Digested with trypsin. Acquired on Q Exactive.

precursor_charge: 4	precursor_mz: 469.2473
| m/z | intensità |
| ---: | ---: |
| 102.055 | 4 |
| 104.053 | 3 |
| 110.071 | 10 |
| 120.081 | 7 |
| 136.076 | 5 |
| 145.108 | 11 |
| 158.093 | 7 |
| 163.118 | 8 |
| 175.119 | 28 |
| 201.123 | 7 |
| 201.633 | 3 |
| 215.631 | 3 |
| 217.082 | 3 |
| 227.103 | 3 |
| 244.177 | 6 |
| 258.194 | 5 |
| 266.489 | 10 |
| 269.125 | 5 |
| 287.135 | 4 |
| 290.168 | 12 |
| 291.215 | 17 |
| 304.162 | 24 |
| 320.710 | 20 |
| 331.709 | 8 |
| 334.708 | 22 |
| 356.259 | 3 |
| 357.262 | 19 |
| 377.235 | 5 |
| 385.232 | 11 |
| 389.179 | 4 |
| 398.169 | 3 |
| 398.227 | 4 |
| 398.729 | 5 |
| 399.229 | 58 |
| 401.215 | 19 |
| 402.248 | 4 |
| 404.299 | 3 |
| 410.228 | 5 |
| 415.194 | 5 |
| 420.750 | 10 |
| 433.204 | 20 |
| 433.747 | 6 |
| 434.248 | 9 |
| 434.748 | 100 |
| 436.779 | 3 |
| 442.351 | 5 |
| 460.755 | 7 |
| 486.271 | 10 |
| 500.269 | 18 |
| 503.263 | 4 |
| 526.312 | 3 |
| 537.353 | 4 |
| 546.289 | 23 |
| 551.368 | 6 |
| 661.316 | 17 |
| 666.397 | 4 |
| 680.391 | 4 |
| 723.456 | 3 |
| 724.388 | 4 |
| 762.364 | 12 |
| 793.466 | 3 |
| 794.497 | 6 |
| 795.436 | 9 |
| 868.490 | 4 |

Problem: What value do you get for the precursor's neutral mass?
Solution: Result 1872.960 Da; calc: (m/z − 1.00728) × 4.

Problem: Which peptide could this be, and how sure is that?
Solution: (+144.10)-NK(+144.10)HEAMITDLEER (0.99)

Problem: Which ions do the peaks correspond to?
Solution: 102.06 immonium E, 104.05 immonium M, 110.07 immonium H, 145.11 cleaved tag, 158.09 y1-NH3, 175.12 y1, 217.08 int TD, 266.49 b4^3+, 287.14 y2-NH3, 290.17 b5^3+, 304.16 y2, 334.71 b3^2+, 399.23 b4^2+, 415.19 y3-H2O, 433.20 y3, 434.75 b5^2+, 500.27 b6^2+, 546.29 y4, 661.32 y5, 762.36 y6, 868.49 b5